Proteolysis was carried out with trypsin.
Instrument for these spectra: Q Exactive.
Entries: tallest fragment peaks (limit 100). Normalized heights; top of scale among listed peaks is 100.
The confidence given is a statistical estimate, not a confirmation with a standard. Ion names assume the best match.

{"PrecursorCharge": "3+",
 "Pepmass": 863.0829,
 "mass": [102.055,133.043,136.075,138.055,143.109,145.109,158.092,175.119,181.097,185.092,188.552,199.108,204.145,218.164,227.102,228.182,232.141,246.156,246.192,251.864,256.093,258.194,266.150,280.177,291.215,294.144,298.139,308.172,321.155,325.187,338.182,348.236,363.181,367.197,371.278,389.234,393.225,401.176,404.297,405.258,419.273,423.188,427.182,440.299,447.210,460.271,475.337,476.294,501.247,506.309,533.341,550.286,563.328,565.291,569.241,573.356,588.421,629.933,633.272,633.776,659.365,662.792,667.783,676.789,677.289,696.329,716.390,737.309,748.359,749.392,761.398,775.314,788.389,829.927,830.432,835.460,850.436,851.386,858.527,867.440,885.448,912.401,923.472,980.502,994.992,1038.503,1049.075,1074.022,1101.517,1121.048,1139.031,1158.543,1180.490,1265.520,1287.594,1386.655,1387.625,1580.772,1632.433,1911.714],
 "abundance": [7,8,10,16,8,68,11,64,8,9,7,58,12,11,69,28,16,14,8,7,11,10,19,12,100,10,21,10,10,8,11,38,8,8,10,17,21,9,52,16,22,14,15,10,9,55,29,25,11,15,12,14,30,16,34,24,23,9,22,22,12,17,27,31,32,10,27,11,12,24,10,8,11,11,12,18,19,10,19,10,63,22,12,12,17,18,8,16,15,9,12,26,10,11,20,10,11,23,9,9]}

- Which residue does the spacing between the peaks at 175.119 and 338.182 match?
  The gap equals 163.063 and corresponds to tyrosine (Y), which has a residue mass of 163.063.

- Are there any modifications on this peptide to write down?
  Yes. Modification list: acetylation on the N-terminus and an iTRAQ 4-plex tag on K11.

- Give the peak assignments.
  102.06: E immonium
136.08: Y immonium
145.11: whole tag
158.09: y1-NH3
175.12: y1
294.14: b3-H2O
321.16: y2-NH3
338.18: y2
423.19: b4-H2O
501.25: y3
788.39: y6
829.93: y13(2+)
830.43: y13(2+) isotope
867.44: y7-H2O
885.45: y7
994.99: y17(2+)
1038.50: y18(2+)
1074.02: y19(2+)
1101.52: y9
1158.54: y10
1287.59: y11
1386.66: y12

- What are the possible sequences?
  (+42.01)-ATPEASGSGEK(+144.10)VEGSEPSVTYYR
Match probability: 0.99

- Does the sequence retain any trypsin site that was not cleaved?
  The chain stayed uncut after K11, which makes 1.